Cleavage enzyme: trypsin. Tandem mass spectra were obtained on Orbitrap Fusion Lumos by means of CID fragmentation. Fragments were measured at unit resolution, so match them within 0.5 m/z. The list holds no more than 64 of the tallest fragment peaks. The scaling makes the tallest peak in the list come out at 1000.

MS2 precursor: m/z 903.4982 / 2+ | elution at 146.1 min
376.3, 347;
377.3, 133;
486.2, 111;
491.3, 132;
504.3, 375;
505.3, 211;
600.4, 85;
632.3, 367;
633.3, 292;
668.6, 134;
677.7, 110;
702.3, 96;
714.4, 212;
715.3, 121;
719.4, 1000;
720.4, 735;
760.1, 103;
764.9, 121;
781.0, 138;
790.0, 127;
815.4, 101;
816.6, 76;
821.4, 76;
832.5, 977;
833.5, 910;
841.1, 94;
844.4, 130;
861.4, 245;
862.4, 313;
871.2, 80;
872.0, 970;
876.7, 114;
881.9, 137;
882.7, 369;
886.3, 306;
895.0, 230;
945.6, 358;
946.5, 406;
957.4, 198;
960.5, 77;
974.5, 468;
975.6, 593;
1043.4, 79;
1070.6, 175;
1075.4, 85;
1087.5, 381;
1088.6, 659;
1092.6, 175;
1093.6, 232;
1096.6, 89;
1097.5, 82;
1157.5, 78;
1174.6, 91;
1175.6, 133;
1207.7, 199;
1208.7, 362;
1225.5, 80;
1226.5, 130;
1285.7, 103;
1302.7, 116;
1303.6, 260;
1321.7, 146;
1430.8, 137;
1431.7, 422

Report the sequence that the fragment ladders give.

A neutral mass of 1804.982 Da follows from the precursor at m/z 903.4982 with charge 2+.

y ladder from the C-terminus, baseline water + proton = 19.018:
y1 376.3: +357.3 = K(+229.16)
y2 504.3: +128.0 = Q
y3 632.3: +128.0 = Q
y4 719.4: +87.1 = S
y5 832.5: +113.1 = L/I
y6 945.6: +113.1 = L/I
y7 1092.6: +147.0 = F
y8 1207.7: +115.1 = D
From the last y ion to the intact peptide (MH+): 598.3 = a stretch of undetermined residues

The b ladder begins at 1.007 (a proton) and is read from the N-terminus:
b? 486.2: +485.2 = a gap that may be K(+229.16) + Q (this step gives no order)
b? 714.4: +228.2 = a gap that may be D + L/I, or E + V, or M + P, or N + N (this step gives no order)
b? 861.4: +147.0 = F
b? 974.5: +113.1 = L/I
b? 1087.5: +113.0 = L/I
b? 1174.6: +87.1 = S
b? 1302.7: +128.1 = Q
b? 1430.8: +128.1 = Q
From: last b ion; to: whole peptide (MH+ - H2O); difference: 357.2 = K(+229.16)

From b 486.2, y 1207.7 and the neutral mass: 113.1 = L/I

That gives [485.2 Da]LDFLLSQQK[+229.1629]; these steps do not settle the rest. L = Leu or Ile.

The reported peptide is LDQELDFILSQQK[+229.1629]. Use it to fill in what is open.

485.2: LDQE, 485.212 by calculation
The whole peptide comes to 1804.977 Da, against 1804.982 measured.

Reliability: high, 99%
Peak identities: 376.3 is y1, 504.3 is y2, 632.3 is y3, 719.4 is y4, 832.5 is y5, 945.6 is y6, 1092.6 is y7, 1207.7 is y8, 486.2 is b4, 714.4 is b6, 861.4 is b7, 974.5 is b8, 1087.5 is b9, 1174.6 is b10, 1302.7 is b11, 1430.8 is b12, 702.3 is y4-NH3, 815.4 is y5-NH3, 844.4 is b7-NH3, 957.4 is b8-NH3, 1070.6 is b9-NH3, 1157.5 is b10-NH3, 715.3 is b6 iso1